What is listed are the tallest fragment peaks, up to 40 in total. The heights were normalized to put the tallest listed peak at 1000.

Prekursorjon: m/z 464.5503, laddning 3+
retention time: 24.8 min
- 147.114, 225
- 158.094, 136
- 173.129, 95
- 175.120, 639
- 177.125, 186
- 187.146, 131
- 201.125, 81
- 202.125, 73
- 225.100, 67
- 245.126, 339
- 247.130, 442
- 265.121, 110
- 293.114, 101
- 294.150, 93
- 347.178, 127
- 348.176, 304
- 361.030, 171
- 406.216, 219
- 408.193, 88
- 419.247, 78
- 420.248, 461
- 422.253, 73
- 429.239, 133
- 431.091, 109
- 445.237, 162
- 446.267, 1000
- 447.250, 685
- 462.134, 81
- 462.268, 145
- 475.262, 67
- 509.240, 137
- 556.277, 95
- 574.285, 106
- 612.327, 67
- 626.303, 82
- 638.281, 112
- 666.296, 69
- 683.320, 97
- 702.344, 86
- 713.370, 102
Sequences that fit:
* K(cam)YNYGAETNM(ox)K	speculative, 25%
* (cam)-KYNYGAETNM(ox)K	speculative, 10%
Same sequence; the site is what is uncertain.
Interpreted peaks, taking the likeliest candidate: y1 147.114, y2 294.150, y3 408.193, y4 509.240, y5-64 574.285, b4 626.303, y5 638.281, b5-17 666.296, b5 683.320, y7-64 702.344

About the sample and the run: Source species: Bombyx mori. Experimental condition: material: whole animal; time: egg, freshly laid (white); stage: egg. Protease used: trypsin. The instrument in this experiment was Orbitrap Exploris 480; ions were fragmented by HCD.